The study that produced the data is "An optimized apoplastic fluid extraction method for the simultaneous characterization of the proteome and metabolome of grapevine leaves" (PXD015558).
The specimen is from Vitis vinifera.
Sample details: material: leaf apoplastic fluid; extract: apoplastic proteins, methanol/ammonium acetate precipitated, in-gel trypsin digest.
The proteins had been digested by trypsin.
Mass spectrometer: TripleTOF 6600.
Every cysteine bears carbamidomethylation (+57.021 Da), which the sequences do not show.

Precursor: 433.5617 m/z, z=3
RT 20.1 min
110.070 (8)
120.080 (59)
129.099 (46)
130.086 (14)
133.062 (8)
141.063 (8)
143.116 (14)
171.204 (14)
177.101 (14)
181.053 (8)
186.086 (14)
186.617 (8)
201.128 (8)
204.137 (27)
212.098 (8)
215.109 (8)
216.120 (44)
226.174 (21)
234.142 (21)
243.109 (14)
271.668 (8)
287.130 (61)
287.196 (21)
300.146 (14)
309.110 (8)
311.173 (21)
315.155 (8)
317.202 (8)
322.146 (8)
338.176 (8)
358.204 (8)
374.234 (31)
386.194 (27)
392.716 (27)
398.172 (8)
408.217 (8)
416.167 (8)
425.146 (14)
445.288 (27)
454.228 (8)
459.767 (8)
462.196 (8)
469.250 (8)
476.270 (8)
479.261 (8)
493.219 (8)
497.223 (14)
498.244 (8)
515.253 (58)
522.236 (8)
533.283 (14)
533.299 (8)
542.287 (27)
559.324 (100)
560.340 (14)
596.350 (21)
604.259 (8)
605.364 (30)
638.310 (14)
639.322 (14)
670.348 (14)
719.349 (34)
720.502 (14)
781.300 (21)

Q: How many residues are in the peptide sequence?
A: The peptide is 13 residues long.

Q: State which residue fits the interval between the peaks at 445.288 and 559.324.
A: A difference of 114.036 is observed; it matches asparagine (N), residue mass 114.043.

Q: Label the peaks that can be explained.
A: 204.137 = y2 +GK; 374.234 = y4 +GL; 445.288 = y5 +A; 559.324 = y6 +N; 392.716 = y8^2 +PQ; 542.287 = y11^2 +AVE; 287.130 = b3 +SQA; 386.194 = b4 +V; 515.253 = b5 +E; 129.099 = y1-H2O; 130.086 = y1-NH3; 670.348 = y7-NH3; 498.244 = y10-NH3^2; 533.283 = y11-H2O^2; 497.223 = b5-H2O; 358.204 = a4; 243.109 = int. NAG; 454.228 = int. VEPQ

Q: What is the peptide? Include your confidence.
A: SQAVEPQNAGLGK
Posterior probability: 0.99